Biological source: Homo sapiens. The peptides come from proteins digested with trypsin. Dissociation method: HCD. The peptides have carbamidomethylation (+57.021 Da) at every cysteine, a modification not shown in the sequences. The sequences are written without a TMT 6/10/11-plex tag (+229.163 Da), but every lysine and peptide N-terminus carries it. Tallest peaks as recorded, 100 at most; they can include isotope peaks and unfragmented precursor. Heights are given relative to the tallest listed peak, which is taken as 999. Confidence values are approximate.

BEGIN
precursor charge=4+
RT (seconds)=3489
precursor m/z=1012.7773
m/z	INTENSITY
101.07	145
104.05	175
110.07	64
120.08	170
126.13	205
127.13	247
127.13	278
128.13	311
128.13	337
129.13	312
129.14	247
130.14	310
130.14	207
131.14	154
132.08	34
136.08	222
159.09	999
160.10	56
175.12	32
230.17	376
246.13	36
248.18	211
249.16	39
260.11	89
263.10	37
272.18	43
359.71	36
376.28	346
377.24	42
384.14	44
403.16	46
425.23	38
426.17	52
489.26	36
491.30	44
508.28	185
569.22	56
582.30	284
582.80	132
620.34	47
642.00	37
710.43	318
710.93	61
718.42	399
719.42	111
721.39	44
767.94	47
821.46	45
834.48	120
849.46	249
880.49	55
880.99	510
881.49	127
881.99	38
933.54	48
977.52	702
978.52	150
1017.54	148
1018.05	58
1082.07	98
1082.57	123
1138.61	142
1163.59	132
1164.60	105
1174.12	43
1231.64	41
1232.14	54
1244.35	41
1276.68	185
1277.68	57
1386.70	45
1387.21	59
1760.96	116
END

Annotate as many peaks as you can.
Imm-Q 101.07, Imm-M 104.05, Imm-F 120.08, reporter 126.13, reporter 127.13, reporter 127.13, reporter 128.13, reporter 128.13, reporter 129.13, reporter 129.14, reporter 130.14, reporter 130.14, reporter 131.14, Imm-Y 136.08, Imm-W 159.09, Imm-W M+1 160.10, intact tag 230.17, internal MQ 260.11, internal FD 263.10, y1 376.28, b1 377.24, internal LEC 403.16, internal YFD 426.17, y2 491.30, b2 508.28, y3 620.34, y8++ 710.43, y8++ M+1 710.93, b4 718.42, b4 M+1 719.42, y4 721.39, y9++ 767.94, a5 821.46, y5 834.48, b5 849.46, y11++ 880.99, y11++ M+1 881.49, y11++ M+2 881.99, y6 933.54, b6 977.52, b6 M+1 978.52, y13++ 1017.54, y13++ M+1 1018.05, y14++ 1082.07, y14++ M+1 1082.57, y15++ 1138.61, b7 1163.59, b7 M+1 1164.60, y16++ 1174.12, y17++ 1231.64, y17++ M+1 1232.14, b8 1276.68, b8 M+1 1277.68, y19++ 1386.70, y19++ M+1 1387.21, y11 1760.96

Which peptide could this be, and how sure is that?
FMPIMQWLYFDALECLPEDKEVLTEDK (0.99)

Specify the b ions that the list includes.
b1, b2, b4, b5, b6, b7 and b8.